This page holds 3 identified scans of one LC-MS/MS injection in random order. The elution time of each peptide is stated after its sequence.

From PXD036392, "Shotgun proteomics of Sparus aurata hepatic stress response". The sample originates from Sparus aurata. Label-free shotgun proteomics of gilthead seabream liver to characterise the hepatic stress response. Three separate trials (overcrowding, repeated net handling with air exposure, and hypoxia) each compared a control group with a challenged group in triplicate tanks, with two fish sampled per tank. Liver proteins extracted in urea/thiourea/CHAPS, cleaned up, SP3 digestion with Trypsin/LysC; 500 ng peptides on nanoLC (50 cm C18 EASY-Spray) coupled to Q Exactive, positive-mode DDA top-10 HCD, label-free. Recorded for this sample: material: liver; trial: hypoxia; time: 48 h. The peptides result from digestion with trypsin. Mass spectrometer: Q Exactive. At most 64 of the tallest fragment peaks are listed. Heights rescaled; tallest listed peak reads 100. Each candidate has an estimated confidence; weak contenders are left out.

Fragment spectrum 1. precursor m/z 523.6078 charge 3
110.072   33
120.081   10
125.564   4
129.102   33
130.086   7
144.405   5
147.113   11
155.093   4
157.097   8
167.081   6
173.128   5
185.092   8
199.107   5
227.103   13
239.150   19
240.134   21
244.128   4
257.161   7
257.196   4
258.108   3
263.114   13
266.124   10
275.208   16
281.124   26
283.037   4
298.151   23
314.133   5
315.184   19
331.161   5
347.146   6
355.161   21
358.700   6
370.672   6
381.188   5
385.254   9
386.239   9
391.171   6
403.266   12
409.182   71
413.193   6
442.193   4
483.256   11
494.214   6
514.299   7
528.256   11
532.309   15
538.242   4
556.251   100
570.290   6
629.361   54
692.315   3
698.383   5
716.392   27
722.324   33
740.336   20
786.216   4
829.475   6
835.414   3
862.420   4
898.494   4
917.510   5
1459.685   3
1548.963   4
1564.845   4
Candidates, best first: {"[Acetyl]-THQFPSLSPEQKK": "confident, 99%"}
Identified fragments:
110.072   33 = Imm-H
120.081   10 = Imm-F
125.564   4 = none
129.102   33 = y1-H2O
130.086   7 = y1-NH3
144.405   5 = none
147.113   11 = y1
155.093   4 = none
157.097   8 = int PS-CO
167.081   6 = int PS-H2O
173.128   5 = none
185.092   8 = int PS
199.107   5 = int PE-CO
227.103   13 = int PE
239.150   19 = none
240.134   21 = none
244.128   4 = none
257.161   7 = int QK
257.196   4 = y2-H2O
258.108   3 = int EQ
263.114   13 = b2-H2O
266.124   10 = int HQ
275.208   16 = y2
281.124   26 = b2
283.037   4 = none
298.151   23 = none
314.133   5 = int SPE
315.184   19 = y5++
331.161   5 = none
347.146   6 = none
355.161   21 = int PEQ
358.700   6 = y6++
370.672   6 = b6++
381.188   5 = a3
385.254   9 = y3-H2O
386.239   9 = y3-NH3
391.171   6 = b3-H2O
403.266   12 = y3
409.182   71 = b3
413.193   6 = int HQF
442.193   4 = int SPEQ
483.256   11 = int PEQK
494.214   6 = none
514.299   7 = y4-H2O
528.256   11 = a4
532.309   15 = y4
538.242   4 = b4-H2O
556.251   100 = b4
570.290   6 = none
629.361   54 = y5
692.315   3 = none
698.383   5 = y6-H2O
716.392   27 = y6
722.324   33 = b6-H2O
740.336   20 = b6
786.216   4 = none
829.475   6 = y7
835.414   3 = b7-H2O
862.420   4 = none
898.494   4 = y8-H2O
917.510   5 = none
1459.685   3 = none
1548.963   4 = none
1564.845   4 = none
Elution time: 44.6 minutes

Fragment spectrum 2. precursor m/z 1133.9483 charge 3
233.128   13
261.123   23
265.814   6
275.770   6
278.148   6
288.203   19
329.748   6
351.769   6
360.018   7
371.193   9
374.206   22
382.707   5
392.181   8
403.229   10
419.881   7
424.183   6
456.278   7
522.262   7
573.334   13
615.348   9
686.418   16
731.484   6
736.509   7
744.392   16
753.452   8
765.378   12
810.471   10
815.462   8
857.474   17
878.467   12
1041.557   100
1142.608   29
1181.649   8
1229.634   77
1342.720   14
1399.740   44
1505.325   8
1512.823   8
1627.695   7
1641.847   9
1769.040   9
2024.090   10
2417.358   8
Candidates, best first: {"DIYPYLIQELKPTLAELGISTPEELGIDRL": "confident, 99%"}
Identified fragments:
233.128   13 = int YP-CO
261.123   23 = int YP
265.814   6 = none
275.770   6 = none
278.148   6 = none
288.203   19 = y2
329.748   6 = none
351.769   6 = none
360.018   7 = none
371.193   9 = int IQE
374.206   22 = int IYP
382.707   5 = none
392.181   8 = b3
403.229   10 = y3
419.881   7 = none
424.183   6 = int YPY
456.278   7 = none
522.262   7 = none
573.334   13 = y5
615.348   9 = int PYLIQ
686.418   16 = y6
731.484   6 = none
736.509   7 = none
744.392   16 = int PYLIQE
753.452   8 = none
765.378   12 = b6
810.471   10 = none
815.462   8 = y7
857.474   17 = none
878.467   12 = b7
1041.557   100 = y9
1142.608   29 = y10
1181.649   8 = none
1229.634   77 = y11
1342.720   14 = y12
1399.740   44 = y13
1505.325   8 = none
1512.823   8 = y14
1627.695   7 = none
1641.847   9 = none
1769.040   9 = none
2024.090   10 = y19
2417.358   8 = none
Elution time: 150.5 minutes

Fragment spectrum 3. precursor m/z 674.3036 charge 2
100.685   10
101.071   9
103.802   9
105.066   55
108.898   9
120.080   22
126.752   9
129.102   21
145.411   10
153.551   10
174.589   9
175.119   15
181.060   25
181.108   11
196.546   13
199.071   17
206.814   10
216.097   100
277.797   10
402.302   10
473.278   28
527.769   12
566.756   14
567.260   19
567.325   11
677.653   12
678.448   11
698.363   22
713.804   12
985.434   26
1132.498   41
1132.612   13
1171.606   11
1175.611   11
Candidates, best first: {"SQFGDDMTYKR": "confident, 99%"}
Identified fragments:
100.685   10 = none
101.071   9 = Imm-Q
103.802   9 = none
105.066   55 = none
108.898   9 = none
120.080   22 = Imm-F
126.752   9 = none
129.102   21 = none
145.411   10 = none
153.551   10 = none
174.589   9 = none
175.119   15 = y1
181.060   25 = none
181.108   11 = none
196.546   13 = none
199.071   17 = b2-NH3
206.814   10 = none
216.097   100 = b2
277.797   10 = none
402.302   10 = none
473.278   28 = none
527.769   12 = none
566.756   14 = y9++
567.260   19 = y9++ isotope
567.325   11 = y4
677.653   12 = none
678.448   11 = none
698.363   22 = y5
713.804   12 = none
985.434   26 = y8
1132.498   41 = y9
1132.612   13 = none
1171.606   11 = none
1175.611   11 = none
Elution time: 34.3 minutes